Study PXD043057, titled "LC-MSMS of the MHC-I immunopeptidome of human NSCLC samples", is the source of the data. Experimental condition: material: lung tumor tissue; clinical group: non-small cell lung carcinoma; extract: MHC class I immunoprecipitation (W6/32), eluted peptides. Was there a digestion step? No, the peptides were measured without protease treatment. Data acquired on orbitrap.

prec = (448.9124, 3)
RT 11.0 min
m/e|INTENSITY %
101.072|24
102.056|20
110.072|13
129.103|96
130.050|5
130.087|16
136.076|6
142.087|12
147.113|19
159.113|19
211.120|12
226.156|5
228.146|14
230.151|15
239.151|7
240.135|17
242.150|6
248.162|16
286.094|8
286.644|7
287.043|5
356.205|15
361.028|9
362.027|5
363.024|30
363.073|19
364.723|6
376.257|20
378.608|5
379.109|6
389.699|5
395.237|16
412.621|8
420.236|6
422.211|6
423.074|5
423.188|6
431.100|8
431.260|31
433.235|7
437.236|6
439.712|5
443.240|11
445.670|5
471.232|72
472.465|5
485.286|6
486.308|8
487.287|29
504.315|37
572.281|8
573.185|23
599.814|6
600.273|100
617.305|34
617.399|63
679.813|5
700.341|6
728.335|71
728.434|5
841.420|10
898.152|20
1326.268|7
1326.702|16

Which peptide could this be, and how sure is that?
ARQDEQLQKTK - 99%

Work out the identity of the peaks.
101.072 is Q immonium | 102.056 is E immonium | 129.103 is y1-H2O | 130.087 is y1-NH3 | 147.113 is y1 | 211.120 is b2-NH3 | 228.146 is b2 | 230.151 is y2-H2O | 242.150 is int QL | 248.162 is y2 | 356.205 is b3 | 364.723 is y6-NH3++ | 376.257 is y3 | 443.240 is precursor-NH3+++ | 471.232 is b4 | 486.308 is y4-H2O | 487.287 is y4-NH3 | 504.315 is y4 | 572.281 is a5 | 599.814 is b10++ | 600.273 is b5 | 617.399 is y5 | 700.341 is a6 | 728.335 is b6 | 728.434 is y6-NH3 | 841.420 is b7

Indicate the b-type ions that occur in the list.
b2, b3, b4, b5, b6, b7 and b10.

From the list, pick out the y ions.
y1, y2, y3, y4 and y5.

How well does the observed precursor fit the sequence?
The m/z should be 448.9125 in theory, so the error is -0.3 ppm.